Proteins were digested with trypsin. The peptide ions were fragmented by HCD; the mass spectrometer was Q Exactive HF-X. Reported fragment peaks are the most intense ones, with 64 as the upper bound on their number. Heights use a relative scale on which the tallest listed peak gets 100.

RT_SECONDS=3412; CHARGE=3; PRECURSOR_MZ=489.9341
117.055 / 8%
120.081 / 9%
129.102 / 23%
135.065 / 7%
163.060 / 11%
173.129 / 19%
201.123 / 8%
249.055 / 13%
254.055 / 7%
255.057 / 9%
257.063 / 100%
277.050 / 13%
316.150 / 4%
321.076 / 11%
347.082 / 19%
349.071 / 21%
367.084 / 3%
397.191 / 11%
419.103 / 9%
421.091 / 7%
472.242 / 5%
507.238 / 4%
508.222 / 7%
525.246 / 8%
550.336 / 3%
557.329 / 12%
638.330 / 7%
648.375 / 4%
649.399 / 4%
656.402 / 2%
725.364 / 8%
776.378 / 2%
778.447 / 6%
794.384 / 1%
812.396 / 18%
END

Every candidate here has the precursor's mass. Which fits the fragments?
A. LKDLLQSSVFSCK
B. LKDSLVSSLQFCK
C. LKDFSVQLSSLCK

Choice B (LKDSLVSSLQFCK).

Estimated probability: 99%
Peaks accounted for:
397.191 → y3
525.246 → y4
638.330 → y5
725.364 → y6
812.396 → y7
557.329 → b5
656.402 → b6
129.102 → y1-H2O
507.238 → y4-H2O
508.222 → y4-NH3
794.384 → y7-H2O
316.150 → internal DSL
120.081 → imm. F